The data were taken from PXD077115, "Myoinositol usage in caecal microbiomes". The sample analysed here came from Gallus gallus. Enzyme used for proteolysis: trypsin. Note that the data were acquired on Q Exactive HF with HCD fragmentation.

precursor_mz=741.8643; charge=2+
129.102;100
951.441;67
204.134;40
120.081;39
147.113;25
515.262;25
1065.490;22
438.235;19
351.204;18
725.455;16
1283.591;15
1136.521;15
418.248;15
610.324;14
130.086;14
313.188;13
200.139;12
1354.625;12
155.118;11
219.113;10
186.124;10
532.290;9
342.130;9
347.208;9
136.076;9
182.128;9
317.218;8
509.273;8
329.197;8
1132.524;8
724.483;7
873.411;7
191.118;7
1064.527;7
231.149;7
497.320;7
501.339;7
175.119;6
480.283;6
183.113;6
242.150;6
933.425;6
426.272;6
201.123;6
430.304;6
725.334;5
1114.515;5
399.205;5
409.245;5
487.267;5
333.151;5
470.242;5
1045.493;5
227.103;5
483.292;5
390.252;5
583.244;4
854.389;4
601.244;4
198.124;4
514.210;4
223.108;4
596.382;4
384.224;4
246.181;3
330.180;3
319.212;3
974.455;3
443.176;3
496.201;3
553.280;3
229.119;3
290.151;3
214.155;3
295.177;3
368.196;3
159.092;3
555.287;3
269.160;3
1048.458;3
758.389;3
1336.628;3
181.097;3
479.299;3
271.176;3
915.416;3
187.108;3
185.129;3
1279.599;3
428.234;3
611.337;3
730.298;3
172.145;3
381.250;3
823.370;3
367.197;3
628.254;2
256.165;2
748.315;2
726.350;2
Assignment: KAFANPEDTASFGK
Match confidence: 0.99
Mods: none
Elemental formula: C66H99N17O22
Calculated mass: 1481.7151 Da
Precursor error: -0.7 ppm
Matched intensity: 71%
Backbone bonds with an ion: 13 of 13
Protein match: Microsomal glutathione S-transferase 1 (MGST1, A0A8V0YGN2)
Protein's organism: Gallus gallus
Neutral mass: 1481.714 Da
Residues the ladder does not order: none
Fragment ions: y1-H2O = 129.102, y9 = 951.441, y2 = 204.134, imm F = 120.081, y1 = 147.113, b5-NH3 = 515.262, y10 = 1065.490, y4 = 438.235, y3 = 351.204, y12 = 1283.591, y11 = 1136.521, b4 = 418.248, y6 = 610.324, y1-NH3 = 130.086, b2 = 200.139, y13 = 1354.625, int AF = 219.113, y2-H2O = 186.124, b5 = 532.290, int PED = 342.130, b3 = 347.208, b2-H2O = 182.128, y5 = 509.273, b3-H2O = 329.197, b11 = 1132.524, b8 = 873.411, int AF-CO = 191.118, b2-NH3 = 183.113, y9-H2O = 933.425, b11-H2O = 1114.515, b10 = 1045.493, int PE = 227.103, a4 = 390.252, y8 = 854.389, int PEDTAS = 601.244, b3-NH3 = 330.180, a3 = 319.212, b9 = 974.455, int PEDT = 443.176, int AFA = 290.151, y10-NH3 = 1048.458, b7 = 758.389, b13 = 1336.628, y2-NH3 = 187.108, b12 = 1279.599, b6-H2O = 611.337, a2 = 172.145